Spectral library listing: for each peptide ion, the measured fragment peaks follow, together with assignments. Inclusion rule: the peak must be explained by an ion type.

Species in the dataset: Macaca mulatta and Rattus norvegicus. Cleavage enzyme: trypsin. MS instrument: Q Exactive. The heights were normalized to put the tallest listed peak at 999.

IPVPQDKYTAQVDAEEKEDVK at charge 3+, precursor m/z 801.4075
(1624.767 146) [y14]
(1461.715 155) [y13]
(1289.635 293) [y11]
(1161.565 365) [y10]
(1096.542 154) [y19²⁺]
(1062.496 650) [y9]
(1047.005 715) [y18²⁺]
(1038.499 191) [y18-NH3²⁺]
(947.471 432) [y8]
(877.435 167) [y7 M+1]
(876.430 159) [y7]
(804.382 159) [y14-NH3²⁺]
(747.385 175) [y6]
(698.337 216) [y18³⁺]
(469.237 216) [internal-PQDK]
(341.146 179) [internal-PQD]
(310.212 341) [b3]
(246.181 701) [y2]
(211.144 999) [b2]
(183.149 390) [a2]
Reliability: very high, 99%